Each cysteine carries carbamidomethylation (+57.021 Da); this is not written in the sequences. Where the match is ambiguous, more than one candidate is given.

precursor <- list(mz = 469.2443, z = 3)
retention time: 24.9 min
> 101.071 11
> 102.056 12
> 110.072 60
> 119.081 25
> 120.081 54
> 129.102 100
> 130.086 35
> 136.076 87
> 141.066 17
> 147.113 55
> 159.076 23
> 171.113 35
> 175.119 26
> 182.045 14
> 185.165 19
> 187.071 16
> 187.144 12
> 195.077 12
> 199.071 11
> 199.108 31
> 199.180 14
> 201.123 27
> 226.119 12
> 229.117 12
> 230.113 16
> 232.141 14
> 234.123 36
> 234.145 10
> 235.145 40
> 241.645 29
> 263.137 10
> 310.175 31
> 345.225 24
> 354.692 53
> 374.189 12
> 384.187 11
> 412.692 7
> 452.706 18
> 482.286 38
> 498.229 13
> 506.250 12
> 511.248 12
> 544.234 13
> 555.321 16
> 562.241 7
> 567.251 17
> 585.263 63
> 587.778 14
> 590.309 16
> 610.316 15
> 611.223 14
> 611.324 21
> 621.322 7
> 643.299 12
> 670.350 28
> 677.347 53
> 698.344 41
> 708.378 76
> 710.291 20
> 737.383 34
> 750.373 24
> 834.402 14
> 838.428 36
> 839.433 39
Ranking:
- RPDESIPEHIGR	99%
Modified residues: none
Chemical formula: C59H96N20O20
Theoretical neutral mass: 1404.7110 Da
Mass error: +0.1 ppm
Share of listed intensity explained: 31%
Bond coverage: 8 of 11
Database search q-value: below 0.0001
Fragment assignments:
> 101.071 11 [unknown]
> 102.056 12 [immonium E]
> 110.072 60 [immonium H]
> 119.081 25 [unknown]
> 120.081 54 [unknown]
> 129.102 100 [unknown]
> 130.086 35 [unknown]
> 136.076 87 [unknown]
> 141.066 17 [unknown]
> 147.113 55 [unknown]
> 159.076 23 [unknown]
> 171.113 35 [unknown]
> 175.119 26 [y1]
> 182.045 14 [unknown]
> 185.165 19 [unknown]
> 187.071 16 [unknown]
> 187.144 12 [unknown]
> 195.077 12 [unknown]
> 199.071 11 [unknown]
> 199.108 31 [unknown]
> 199.180 14 [unknown]
> 201.123 27 [unknown]
> 226.119 12 [unknown]
> 229.117 12 [unknown]
> 230.113 16 [unknown]
> 232.141 14 [y2]
> 234.123 36 [unknown]
> 234.145 10 [unknown]
> 235.145 40 [unknown]
> 241.645 29 [y4(2+)]
> 263.137 10 [unknown]
> 310.175 31 [unknown]
> 345.225 24 [y3]
> 354.692 53 [y6(2+)]
> 374.189 12 [unknown]
> 384.187 11 [unknown]
> 412.692 7 [unknown]
> 452.706 18 [unknown]
> 482.286 38 [y4]
> 498.229 13 [b4]
> 506.250 12 [unknown]
> 511.248 12 [unknown]
> 544.234 13 [unknown]
> 555.321 16 [unknown]
> 562.241 7 [unknown]
> 567.251 17 [b5-H2O]
> 585.263 63 [b5]
> 587.778 14 [unknown]
> 590.309 16 [unknown]
> 610.316 15 [unknown]
> 611.223 14 [unknown]
> 611.324 21 [y5]
> 621.322 7 [unknown]
> 643.299 12 [unknown]
> 670.350 28 [a6]
> 677.347 53 [unknown]
> 698.344 41 [b6]
> 708.378 76 [y6]
> 710.291 20 [unknown]
> 737.383 34 [unknown]
> 750.373 24 [unknown]
> 834.402 14 [unknown]
> 838.428 36 [unknown]
> 839.433 39 [unknown]

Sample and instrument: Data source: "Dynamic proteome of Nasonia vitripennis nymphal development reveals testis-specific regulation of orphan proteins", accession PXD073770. Species of origin: Nasonia vitripennis. Peptides were produced with trypsin as the protease. Measurements were performed with Q Exactive HF as the instrument.